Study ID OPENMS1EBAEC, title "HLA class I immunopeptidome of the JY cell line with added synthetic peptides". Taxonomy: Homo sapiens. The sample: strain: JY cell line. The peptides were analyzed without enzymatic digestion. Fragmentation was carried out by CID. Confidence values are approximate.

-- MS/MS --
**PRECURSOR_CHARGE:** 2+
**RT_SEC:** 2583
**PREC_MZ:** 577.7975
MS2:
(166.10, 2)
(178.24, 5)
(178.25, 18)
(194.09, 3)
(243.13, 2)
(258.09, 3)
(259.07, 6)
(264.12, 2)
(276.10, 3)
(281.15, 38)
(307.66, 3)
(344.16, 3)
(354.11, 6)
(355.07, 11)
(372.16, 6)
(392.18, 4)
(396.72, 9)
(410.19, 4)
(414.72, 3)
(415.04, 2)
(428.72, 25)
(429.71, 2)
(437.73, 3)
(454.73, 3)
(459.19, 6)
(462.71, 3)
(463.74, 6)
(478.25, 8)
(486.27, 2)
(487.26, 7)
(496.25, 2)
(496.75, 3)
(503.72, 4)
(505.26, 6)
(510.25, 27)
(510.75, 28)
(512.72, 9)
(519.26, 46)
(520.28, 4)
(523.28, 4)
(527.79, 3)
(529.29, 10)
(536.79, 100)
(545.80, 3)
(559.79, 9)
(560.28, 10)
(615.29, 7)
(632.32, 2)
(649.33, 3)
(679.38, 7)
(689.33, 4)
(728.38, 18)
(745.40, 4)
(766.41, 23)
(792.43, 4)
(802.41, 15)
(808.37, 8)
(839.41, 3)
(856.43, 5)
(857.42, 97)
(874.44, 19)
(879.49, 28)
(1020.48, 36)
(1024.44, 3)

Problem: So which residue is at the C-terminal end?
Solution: That is valine (V).

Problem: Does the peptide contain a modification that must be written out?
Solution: Yes. To be listed: oxidation on M2.

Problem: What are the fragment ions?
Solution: {"y2 +YV": 281.15, "y3 +E": 410.19, "y4 +I": 523.28, "y5 +R": 679.38, "y6 +S": 766.41, "y7 +I": 879.49, "b2 +QM[Oxidation]": 276.10, "b5 +ISR": 632.32, "b6 +I": 745.40, "b7 +E": 874.44, "b7^2": 437.73, "b8^2 +Y": 519.26, "y3-H2O": 392.18, "y4-H2O": 505.26, "b2-H2O": 258.09, "b2-NH3": 259.07, "b3-NH3": 372.16, "b4-NH3": 459.19, "b5-NH3": 615.29, "b5-H2O^2": 307.66, "b6-NH3": 728.38, "b7-H2O": 856.43, "b7-NH3": 857.42, "b7-H2O^2": 428.72, "b8-NH3": 1020.48, "b8-H2O^2": 510.25, "b8-NH3^2": 510.75, "parent-CH4SO^2": 545.80, "int(IE)": 243.13, "int(SRIE)": 486.27}

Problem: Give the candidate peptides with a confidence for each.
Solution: QM[Oxidation]ISRIEYV 0.99

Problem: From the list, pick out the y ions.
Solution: y2, y3, y4, y5, y6 and y7.